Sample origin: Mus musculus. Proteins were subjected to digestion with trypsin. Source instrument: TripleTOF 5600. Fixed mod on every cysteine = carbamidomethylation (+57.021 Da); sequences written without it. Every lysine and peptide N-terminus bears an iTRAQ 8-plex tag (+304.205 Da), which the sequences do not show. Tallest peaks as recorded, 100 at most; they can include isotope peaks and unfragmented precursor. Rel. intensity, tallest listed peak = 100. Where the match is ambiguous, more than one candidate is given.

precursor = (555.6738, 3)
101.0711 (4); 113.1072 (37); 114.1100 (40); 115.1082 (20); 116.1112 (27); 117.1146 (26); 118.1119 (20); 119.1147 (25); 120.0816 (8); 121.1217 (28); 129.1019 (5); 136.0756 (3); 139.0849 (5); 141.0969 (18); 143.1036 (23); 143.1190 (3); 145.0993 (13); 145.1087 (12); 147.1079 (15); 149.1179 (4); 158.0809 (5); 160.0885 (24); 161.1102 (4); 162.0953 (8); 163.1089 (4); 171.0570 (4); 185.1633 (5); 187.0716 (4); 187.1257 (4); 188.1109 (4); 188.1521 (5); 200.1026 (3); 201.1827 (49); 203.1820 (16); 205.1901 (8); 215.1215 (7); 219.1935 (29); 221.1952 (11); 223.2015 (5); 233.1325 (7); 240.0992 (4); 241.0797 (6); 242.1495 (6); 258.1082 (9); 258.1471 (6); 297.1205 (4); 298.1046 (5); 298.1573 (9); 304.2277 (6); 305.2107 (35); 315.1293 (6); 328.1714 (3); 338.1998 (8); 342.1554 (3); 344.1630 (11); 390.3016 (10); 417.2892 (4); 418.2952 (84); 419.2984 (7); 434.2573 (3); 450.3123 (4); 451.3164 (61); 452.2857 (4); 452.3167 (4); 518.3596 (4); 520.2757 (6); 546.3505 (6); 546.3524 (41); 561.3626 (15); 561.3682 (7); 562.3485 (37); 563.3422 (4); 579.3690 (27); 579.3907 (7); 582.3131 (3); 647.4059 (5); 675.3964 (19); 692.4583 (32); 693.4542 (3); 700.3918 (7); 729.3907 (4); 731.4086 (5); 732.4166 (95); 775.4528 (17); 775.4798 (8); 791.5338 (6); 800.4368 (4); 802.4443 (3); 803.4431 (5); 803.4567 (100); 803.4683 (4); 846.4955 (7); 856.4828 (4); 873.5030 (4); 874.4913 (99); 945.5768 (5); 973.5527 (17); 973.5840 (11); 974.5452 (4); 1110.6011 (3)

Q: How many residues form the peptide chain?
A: Length: 10 residues.

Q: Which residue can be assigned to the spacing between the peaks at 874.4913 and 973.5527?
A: Spacing 99.0614 -> valine (V), residue mass 99.0684.

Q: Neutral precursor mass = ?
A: 1664.000 Da. Working: subtract the proton mass 1.00728 from the m/z, then multiply by 3.

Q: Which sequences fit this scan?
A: IQEGAAVLQK
Chance of being right: 99%

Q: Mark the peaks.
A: 803.4567 -> b5; 874.4913 -> b6; 732.4166 -> b4; 418.2952 -> b1; 451.3164 -> y1; 546.3524 -> b2; 114.1100 -> reporter; 113.1072 -> reporter; 562.3485 -> y2-NH3; 305.2107 -> tag ion; 692.4583 -> y3; 121.1217 -> reporter; 116.1112 -> reporter; 579.3690 -> y2; 117.1146 -> reporter; 119.1147 -> reporter; 115.1082 -> reporter; 118.1119 -> reporter; 675.3964 -> b3; 973.5527 -> b7; 561.3626 -> y2-H2O; 390.3016 -> a1; 258.1082 -> int QE; 846.4955 -> a6; 419.2984 -> b1 isotope; 791.5338 -> y4; 242.1495 -> int LQ; 315.1293 -> int QEG; 647.4059 -> a3; 452.3167 -> y1 isotope; 297.1205 -> int QEG-H2O; 101.0711 -> Imm-Q; 518.3596 -> a2; 187.0716 -> int EG; 240.0992 -> int QE-H2O; 856.4828 -> b6-H2O; 200.1026 -> int GAA

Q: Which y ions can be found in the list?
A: y1, y2, y3 and y4.

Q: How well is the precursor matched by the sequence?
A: By calculation the m/z is 555.6767, which means an error of -5.2 ppm.